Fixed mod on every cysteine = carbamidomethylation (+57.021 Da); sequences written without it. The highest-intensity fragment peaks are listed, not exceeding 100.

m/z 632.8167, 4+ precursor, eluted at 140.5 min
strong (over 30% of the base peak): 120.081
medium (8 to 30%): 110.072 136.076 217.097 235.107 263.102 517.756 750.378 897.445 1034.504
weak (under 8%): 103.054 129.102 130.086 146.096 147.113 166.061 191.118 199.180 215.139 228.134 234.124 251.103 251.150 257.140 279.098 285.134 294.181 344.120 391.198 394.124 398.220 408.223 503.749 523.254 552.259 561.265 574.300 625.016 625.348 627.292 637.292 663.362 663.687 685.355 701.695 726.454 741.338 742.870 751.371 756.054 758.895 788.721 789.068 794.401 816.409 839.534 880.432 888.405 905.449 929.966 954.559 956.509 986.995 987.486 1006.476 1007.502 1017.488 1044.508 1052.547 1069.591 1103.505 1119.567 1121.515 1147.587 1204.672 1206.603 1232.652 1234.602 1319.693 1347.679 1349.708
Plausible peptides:
* FDYDDERLLTIIHFINDNFK	confident, 99%
Calculated mass: 2527.2383 Da; Share of listed intensity explained: 73%; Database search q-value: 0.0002; Organism: Mus musculus
Assigned peaks: [(120.081, "imm F"), (110.072, "imm H"), (897.445, "y7"), (235.107, "a2"), (517.756, "y8++"), (750.378, "y6"), (1034.504, "y8"), (136.076, "imm Y"), (263.102, "b2"), (129.102, "y1-H2O"), (756.054, "y18+++"), (147.113, "y1"), (794.401, "y19+++"), (637.292, "y5"), (625.348, "y15+++ 13C"), (408.223, "y3"), (251.103, "internal DY-CO"), (130.086, "y1-NH3"), (294.181, "y2"), (625.016, "y15+++"), (701.695, "y17+++"), (285.134, "internal HF"), (816.409, "b13++"), (1147.587, "y9"), (251.150, "internal IH"), (574.300, "y9++"), (257.140, "internal HF-CO"), (663.362, "y16+++"), (279.098, "internal DY"), (398.220, "internal IHF"), (523.254, "y4"), (394.124, "internal DYD"), (391.198, "y3-NH3"), (215.139, "internal LT"), (344.120, "internal NDN"), (228.134, "internal IN")]

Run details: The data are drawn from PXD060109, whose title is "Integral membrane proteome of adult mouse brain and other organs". organism=Mus musculus. Experimental condition: genotype: wild type; material: heart; extract: integral membrane fraction (carbonate-extracted); time: adult. The proteins had been digested by trypsin.